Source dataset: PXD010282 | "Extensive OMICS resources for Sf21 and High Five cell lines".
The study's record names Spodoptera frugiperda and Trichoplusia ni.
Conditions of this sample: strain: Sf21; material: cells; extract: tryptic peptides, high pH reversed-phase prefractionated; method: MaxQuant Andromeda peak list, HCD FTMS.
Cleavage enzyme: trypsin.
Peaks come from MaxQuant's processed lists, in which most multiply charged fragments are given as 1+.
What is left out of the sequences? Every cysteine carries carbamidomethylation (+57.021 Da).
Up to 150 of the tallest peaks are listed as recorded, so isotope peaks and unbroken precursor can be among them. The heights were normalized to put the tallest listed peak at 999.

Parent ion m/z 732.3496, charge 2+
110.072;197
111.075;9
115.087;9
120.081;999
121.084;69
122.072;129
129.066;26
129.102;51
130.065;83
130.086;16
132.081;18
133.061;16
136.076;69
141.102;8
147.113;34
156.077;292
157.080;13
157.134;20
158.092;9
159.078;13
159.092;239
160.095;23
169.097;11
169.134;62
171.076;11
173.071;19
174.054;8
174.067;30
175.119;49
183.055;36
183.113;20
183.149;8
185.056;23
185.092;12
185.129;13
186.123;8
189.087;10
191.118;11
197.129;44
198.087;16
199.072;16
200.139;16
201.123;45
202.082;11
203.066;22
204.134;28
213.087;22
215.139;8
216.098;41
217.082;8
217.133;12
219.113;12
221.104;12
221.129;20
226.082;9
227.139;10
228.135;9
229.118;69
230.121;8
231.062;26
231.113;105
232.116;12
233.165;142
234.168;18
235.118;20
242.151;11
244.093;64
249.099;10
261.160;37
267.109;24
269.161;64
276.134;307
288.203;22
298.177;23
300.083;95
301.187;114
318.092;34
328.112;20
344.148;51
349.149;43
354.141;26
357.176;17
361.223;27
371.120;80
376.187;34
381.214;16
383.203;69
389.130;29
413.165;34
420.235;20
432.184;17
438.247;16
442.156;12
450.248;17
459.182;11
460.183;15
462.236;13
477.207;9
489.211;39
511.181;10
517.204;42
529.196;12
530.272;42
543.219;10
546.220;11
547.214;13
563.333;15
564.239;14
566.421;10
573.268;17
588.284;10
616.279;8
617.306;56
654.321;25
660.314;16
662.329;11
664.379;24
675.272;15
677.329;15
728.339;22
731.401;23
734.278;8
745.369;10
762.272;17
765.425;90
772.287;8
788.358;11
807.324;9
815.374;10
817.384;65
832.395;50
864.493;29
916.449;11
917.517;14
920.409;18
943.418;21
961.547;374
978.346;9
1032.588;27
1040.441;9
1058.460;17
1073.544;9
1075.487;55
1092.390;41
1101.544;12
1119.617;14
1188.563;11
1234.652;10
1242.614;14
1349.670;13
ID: GAFIDQSQSFNIH (0.99)
Modified residues: none
Elemental formula: C65H94N18O21
Theoretical neutral mass: 1462.6841 Da
Order not shown by the fragments: G1-A2, D5-Q6
Marked peaks:
Imm-H 110.072
Imm-H iso1 111.075
Imm-F 120.081
Imm-F iso1 121.084
b_2 129.066
y_1 156.077
y_1 iso1 157.080
y_2 269.161
b_3 276.134
int SFN 349.149
int IDQ 357.176
int FID 376.187
y_3 383.203
int DQSQ 459.182
int SFNI 462.236
int QSFN 477.207
y_4 530.272
y_5 617.306
y_6-NH3 728.339
y_6 745.369
y_7-NH3 815.374
y_7 832.395
y_9-NH3 1058.460
y_9 1075.487
y_10 1188.563